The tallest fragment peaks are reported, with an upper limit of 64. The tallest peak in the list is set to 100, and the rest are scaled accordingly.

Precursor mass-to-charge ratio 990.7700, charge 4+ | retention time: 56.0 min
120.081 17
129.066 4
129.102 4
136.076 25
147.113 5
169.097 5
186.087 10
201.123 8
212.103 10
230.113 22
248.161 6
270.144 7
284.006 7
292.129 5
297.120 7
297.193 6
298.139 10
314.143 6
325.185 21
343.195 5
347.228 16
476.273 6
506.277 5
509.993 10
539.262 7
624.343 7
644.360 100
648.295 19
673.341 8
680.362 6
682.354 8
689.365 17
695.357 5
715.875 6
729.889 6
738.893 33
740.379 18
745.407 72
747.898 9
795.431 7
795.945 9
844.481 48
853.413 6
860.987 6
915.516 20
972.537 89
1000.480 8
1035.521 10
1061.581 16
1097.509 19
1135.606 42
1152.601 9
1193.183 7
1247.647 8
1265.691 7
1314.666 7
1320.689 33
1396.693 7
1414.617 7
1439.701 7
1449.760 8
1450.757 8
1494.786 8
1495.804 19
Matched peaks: 147.113 y1 | 248.161 y2 | 347.228 y3 | 476.273 y4 | 644.360 y6 | 745.407 y7 | 844.481 y8 | 915.516 y9 | 972.537 y10 | 1135.606 y11 | 1320.689 y13 | 129.066 b2 | 230.113 b3 | 343.195 b4 | 740.379 b7 | 1494.786 b15 | 747.898 b15++ | 860.987 b17++ | 129.102 y1-H2O | 715.875 y14-H2O++ | 212.103 b3-H2O | 325.185 b4-H2O | 689.365 b14-H2O++ | 738.893 b15-H2O++ | 795.431 b16-H2O++ | 1247.647 b25-NH3++ | 169.097 PA internal | 186.087 AN internal | 201.123 SL internal | 270.144 TPA internal | 292.129 QY internal | 298.139 PAE internal | 120.081 F immonium | 136.076 Y immonium
Rank 1: GATIPYHPSLSLGTVLLSANQGFSVQGQYGAVTPAEVTK at M+1
Conf.: 80%

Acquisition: Sample species: Homo sapiens. The proteins underwent trypsin digestion. Fragmented by HCD.